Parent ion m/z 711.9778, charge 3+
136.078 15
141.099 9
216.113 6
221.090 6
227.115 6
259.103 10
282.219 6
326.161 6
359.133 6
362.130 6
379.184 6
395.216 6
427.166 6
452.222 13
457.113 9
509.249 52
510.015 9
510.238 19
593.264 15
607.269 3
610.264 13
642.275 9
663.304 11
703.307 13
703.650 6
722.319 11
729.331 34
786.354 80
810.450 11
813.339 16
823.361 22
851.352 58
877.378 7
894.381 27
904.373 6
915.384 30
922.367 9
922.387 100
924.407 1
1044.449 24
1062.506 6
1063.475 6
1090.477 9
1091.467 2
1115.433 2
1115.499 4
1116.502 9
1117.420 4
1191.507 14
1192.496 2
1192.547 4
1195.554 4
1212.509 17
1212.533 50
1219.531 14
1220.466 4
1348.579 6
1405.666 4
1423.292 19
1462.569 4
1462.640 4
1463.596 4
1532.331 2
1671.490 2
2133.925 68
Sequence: SRYGEEEAPAEEGGYGGYGR (confident, 99%)
PTMs: none
Elemental formula: C90H128N26O35
Backbone bonds with an ion: 10 of 19
Neutral mass: 2132.912 Da
Matched peaks:
* 136.08 = imm(Y)
* 221.09 = YG internal
* 227.12 = b2-NH3
* 452.22 = y4
* 509.25 = y5
* 593.26 = b5
* 610.26 = b11^2
* 642.28 = y13^2
* 703.31 = b13^2
* 722.32 = b6
* 729.33 = y7
* 786.35 = y8
* 813.34 = b15^2
* 823.36 = a7
* 851.35 = b7
* 904.37 = b8-H2O
* 915.38 = y9
* 922.39 = b8
* 1044.45 = y10
* 1090.48 = b10
* 1212.53 = y12
* 1219.53 = b11
* 1348.58 = b12

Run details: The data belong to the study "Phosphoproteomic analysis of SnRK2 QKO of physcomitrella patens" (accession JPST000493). Sample details: organism: Physcomitrella patens. Enzymatic digestion was performed using trypsin. Instrument used: TripleTOF 5600.